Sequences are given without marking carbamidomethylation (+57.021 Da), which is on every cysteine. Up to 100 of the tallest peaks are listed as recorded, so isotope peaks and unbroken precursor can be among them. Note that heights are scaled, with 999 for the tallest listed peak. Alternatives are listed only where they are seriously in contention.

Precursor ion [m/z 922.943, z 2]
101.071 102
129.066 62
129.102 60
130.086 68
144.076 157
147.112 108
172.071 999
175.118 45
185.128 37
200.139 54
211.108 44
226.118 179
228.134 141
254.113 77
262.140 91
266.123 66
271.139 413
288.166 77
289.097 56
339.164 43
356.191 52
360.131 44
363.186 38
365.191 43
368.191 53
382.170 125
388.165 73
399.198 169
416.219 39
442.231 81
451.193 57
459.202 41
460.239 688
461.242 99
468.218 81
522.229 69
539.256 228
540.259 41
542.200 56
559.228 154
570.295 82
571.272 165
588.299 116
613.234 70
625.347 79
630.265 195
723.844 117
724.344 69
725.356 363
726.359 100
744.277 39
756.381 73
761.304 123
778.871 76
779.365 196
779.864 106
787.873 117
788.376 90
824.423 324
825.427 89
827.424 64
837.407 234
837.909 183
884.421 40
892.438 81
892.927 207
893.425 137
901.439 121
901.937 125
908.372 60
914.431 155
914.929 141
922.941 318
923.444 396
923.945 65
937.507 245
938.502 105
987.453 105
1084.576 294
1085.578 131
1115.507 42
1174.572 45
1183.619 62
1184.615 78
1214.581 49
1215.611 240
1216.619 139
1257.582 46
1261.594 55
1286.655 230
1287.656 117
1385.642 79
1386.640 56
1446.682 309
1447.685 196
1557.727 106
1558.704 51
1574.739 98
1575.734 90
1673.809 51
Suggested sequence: [Carbamyl]-QVQCAMFIVHQPTDK [probable, 90%]
PTMs: carbamylation on the N-terminus
Theoretical neutral mass: 1843.8709 Da
Explained intensity: 81%
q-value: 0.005
Organism: Marchantia polymorpha
Fragment annotation:
147.11: y1
262.14: y2
363.19: y3
460.24: y4
588.30: y5
725.36: y6
824.42: y7
937.51: y8
1084.58: y9
1215.61: y10
1286.66: y11
1446.68: y12
723.84: y12(2+)
1574.74: y13
787.87: y13(2+)
1673.81: y14
837.41: y14(2+)
172.07: b1
271.14: b2
399.20: b3
559.23: b4
630.27: b5
761.30: b6
908.37: b7
1257.58: b10
1385.64: b11
129.10: y1-18
130.09: y1-17
442.23: y4-18
571.27: y5-17
1557.73: y13-17
778.87: y13-18(2+)
779.37: y13-17(2+)
254.11: b2-17
382.17: b3-17
542.20: b4-17
613.23: b5-17
744.28: b6-17
144.08: a1
914.43: prec-17(2+)
922.94: prec(2+)
200.14: internal-VQ-28
226.12: internal-QP
228.13: internal-VQ
266.12: internal-HQ
289.10: internal-QC
360.13: internal-QCA
365.19: internal-VHQ
388.17: internal-VQC
459.20: internal-VQCA
101.07: immonium Q
461.24: y4 13C
724.34: y12(2+) 13C
726.36: y6 13C
779.86: y13-17(2+) 13C
788.38: y13(2+) 13C
825.43: y7 13C
837.91: y14(2+) 13C
914.93: prec-17(2+) 13C
923.44: prec(2+) 13C
923.95: prec(2+) 13C2
938.50: y8 13C
1085.58: y9 13C
1216.62: y10 13C
1287.66: y11 13C
1386.64: b11 13C
1447.69: y12 13C
1575.73: y13 13C

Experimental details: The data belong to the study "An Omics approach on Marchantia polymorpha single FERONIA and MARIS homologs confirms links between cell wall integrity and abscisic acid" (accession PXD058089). The sample was taken from Marchantia polymorpha. Sample conditions: run type: fraction series; material: thallus with rhizoids; pooled conditions: Tak-1, Tak-2, Mpfer-1, Mpmri-1; extract: strong cation exchange fractionation; fraction: SCX fraction 5. Peptides were generated by digestion with trypsin. Fragmentation was carried out by HCD, with Q Exactive Plus as the instrument.